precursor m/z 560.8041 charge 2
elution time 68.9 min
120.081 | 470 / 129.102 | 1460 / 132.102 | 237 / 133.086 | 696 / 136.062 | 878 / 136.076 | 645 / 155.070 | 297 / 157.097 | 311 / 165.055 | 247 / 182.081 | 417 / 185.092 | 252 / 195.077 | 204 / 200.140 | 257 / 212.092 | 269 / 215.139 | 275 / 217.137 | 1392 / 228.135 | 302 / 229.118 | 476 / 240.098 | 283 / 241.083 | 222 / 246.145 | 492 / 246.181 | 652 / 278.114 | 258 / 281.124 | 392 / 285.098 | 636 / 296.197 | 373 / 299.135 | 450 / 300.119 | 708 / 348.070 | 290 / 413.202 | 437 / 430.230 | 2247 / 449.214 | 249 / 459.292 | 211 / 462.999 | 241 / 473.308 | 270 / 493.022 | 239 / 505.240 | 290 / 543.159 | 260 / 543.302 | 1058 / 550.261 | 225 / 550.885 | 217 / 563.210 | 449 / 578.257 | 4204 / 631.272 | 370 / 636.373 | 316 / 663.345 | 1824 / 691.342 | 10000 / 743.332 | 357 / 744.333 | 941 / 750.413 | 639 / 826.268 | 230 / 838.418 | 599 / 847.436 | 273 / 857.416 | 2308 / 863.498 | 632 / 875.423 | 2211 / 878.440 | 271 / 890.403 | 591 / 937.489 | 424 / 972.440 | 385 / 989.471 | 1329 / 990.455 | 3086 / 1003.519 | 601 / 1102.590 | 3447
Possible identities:
* QELNYNLKV (confidence 99%)
Calculated monoisotopic mass: 1119.5924 Da
Precursor mass error: +1.1 ppm
Intensity explained: 18%
Protein: Signal transducer and activator of transcription 1-alpha/beta (STAT1, P42224)
Residues: 352-360
Precursor neutral mass: 1119.594 Da
Order not shown by the fragments: Q1-E2, N6-L7
Marked peaks:
246.181: y2
473.308: y4
636.373: y5
750.413: y6
863.498: y7
875.423: b7
1003.519: b8
240.098: b2-H2O
241.083: b2-NH3
631.272: b5-NH3
744.333: b6-H2O
857.416: b7-H2O
136.076: Imm-Y

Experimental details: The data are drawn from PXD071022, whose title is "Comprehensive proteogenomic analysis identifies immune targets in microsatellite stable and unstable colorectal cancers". The biological material was derived from Homo sapiens. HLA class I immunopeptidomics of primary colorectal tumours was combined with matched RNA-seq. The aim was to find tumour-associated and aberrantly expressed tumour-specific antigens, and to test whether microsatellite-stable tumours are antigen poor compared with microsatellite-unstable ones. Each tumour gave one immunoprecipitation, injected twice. Sample details: material: primary tumor tissue (large intestine); clinical group: mucinous adenocarcinoma; extract: HLA class I peptides (W6/32 immunoprecipitation). Note that the peptides were measured with no protease digestion. Acquisition instrument: Orbitrap Ascend.